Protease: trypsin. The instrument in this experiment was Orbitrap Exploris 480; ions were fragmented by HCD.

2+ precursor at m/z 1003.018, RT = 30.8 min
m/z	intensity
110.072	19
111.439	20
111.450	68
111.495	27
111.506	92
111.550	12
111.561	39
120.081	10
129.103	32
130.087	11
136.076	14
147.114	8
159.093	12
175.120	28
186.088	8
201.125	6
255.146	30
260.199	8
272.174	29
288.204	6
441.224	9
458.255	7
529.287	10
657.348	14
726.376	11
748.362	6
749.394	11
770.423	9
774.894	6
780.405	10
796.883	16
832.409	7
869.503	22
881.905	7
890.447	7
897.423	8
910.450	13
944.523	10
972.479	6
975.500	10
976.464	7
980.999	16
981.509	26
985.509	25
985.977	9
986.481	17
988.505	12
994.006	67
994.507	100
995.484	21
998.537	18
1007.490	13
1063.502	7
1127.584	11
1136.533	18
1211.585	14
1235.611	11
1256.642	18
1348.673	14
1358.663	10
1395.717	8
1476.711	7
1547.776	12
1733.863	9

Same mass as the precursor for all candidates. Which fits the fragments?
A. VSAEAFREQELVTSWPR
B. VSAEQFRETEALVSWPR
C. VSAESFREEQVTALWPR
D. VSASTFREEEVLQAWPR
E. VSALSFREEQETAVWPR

VSASTFREEEVLQAWPR, listed as D. Matches among the b and y ions: 6 for A, 5 for B, 5 for C, 19 for D and 5 for E.

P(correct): 99%
Assignments: 994.507: parent-NH3++, 994.006: parent-H2O++, 255.146: y2-NH3+, 272.174: y2+, 175.120: y1+, 981.509: y8-NH3+, 869.503: y7+, 1136.533: b10+, 998.537: y8+, 1256.642: y10+, 657.348: y5+, 1348.673: b12+, 1007.490: b9+, 159.093: immonium W, 1547.776: b14+, 749.394: b7+, 1127.584: y9+, 1235.611: b11+, 120.081: immonium F, 529.287: y4+, 780.405: y12++, 441.224: y3-NH3+, 770.423: y6+, 1733.863: b15+, 1395.717: y11-NH3+, 1476.711: b13+, 458.255: y3+